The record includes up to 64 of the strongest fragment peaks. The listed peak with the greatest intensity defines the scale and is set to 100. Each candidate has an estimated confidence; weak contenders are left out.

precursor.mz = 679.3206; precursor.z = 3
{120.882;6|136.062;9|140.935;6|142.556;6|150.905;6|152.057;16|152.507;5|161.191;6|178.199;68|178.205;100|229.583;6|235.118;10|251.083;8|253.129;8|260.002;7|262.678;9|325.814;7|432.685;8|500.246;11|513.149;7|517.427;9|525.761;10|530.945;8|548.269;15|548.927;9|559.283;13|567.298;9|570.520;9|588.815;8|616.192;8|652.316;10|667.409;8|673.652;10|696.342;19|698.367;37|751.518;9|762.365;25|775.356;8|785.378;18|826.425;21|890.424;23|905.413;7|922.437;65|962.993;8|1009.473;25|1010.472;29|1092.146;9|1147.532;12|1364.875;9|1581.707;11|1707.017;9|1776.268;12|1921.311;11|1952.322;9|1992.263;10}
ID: [TMT6plex]-GNM[Oxidation]VDQHSPEEGTRPH (almost certain, 99%)
PTMs: a TMT 6/10/11-plex tag on the N-terminus and oxidation on M3
Chemical formula: C80[13C]4H131N26[15N]O30S
Share of listed intensity explained: 36%
Protein: Selenocysteine lyase (Scly, Q9JLI6)
Location: 110-125
Organism: Mus musculus
Explained peaks: y8 (922.437) | b5-CH4SO (698.367) | y9 iso1 (1010.472) | y9 (1009.473) | b5 (762.365) | b6 (890.424) | b6-CH4SO (826.425) | y6 (696.342) | b3 (548.269) | y2-H2O (235.118) | y5 (567.298) | y2 (253.129) | y8-NH3 (905.413)

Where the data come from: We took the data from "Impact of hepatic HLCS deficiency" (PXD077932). Biological source: Mus musculus. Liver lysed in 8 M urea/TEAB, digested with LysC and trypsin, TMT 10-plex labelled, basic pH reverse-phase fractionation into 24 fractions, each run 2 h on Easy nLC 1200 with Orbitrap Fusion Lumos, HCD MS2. Sample conditions: run type: fraction series; material: liver; genotype: Hlcs floxed; time: 24 h fasted; tmt mix: eGFP-injected control and iCre-injected Hlcs liver knockout; fraction: 19. Digestion of the proteins employed trypsin. Instrument: Orbitrap Fusion Lumos, HCD.